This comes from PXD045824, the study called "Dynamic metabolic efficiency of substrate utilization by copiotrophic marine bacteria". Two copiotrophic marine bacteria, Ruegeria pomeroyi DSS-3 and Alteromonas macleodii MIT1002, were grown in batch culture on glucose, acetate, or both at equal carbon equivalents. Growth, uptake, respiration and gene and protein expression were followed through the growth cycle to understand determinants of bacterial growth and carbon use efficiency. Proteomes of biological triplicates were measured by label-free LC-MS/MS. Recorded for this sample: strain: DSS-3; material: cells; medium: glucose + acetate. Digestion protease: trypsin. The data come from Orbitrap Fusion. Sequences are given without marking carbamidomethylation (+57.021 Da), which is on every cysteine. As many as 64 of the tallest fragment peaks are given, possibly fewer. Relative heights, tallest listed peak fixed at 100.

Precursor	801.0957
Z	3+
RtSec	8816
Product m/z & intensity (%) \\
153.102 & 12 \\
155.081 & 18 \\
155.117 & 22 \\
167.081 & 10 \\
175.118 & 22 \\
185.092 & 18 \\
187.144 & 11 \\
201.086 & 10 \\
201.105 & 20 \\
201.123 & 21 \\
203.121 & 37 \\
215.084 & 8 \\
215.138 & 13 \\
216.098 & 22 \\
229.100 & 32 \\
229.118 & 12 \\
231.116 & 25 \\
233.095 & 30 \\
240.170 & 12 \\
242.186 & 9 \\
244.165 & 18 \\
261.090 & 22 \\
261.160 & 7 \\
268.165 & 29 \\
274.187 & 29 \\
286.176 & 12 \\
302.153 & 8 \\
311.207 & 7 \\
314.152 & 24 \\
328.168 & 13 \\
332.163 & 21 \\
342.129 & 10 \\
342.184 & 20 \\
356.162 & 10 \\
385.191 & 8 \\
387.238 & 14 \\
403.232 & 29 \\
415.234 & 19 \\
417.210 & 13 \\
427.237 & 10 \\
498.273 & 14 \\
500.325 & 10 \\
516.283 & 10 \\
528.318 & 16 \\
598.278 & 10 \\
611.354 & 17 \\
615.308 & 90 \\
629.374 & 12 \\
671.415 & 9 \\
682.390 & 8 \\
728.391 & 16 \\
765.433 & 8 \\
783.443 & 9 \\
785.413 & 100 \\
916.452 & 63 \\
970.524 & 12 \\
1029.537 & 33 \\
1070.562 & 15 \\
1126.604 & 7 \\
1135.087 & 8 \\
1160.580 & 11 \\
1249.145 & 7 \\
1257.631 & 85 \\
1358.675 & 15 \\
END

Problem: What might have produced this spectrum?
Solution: VMTIAPGIFLTPMLMGLPDEVR (prob. 0.99)

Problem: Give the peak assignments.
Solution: internal PG (155.08); y1 (175.12); internal TI-28 (187.14); internal PM-28 (201.11); internal EV-28 (201.12); a2 (203.12); internal MT-18 (215.08); internal TI (215.14); internal PM (229.10); internal EV (229.12); b2 (231.12); internal MT (233.10); internal IF (261.16); internal PGI (268.17); y2 (274.19); internal TIA (286.18); internal LMG (302.15); b3-18 (314.15); b3 (332.16); internal PDE (342.13); internal PML (342.18); y3 (403.23); internal PGIF (415.23); b4-18 (427.24); b5-18 (498.27); b5 (516.28); internal PGIFL (528.32); y5-17 (598.28); y5 (615.31); y6 (728.39); b8-18 (765.43); b8 (783.44); y7 (785.41); y8 (916.45); y9 (1029.54); y10 (1160.58); y11 (1257.63); y12 (1358.68)

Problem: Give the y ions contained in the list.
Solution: y1, y2, y3, y5, y6, y7, y8, y9, y10, y11 and y12.

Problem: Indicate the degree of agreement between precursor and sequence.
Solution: The error is +1.4 ppm relative to the theoretical m/z of 801.0946.

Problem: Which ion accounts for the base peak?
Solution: That peak, m/z 785.413, is y7: the last 7 residues (GLPDEVR), charge 1+.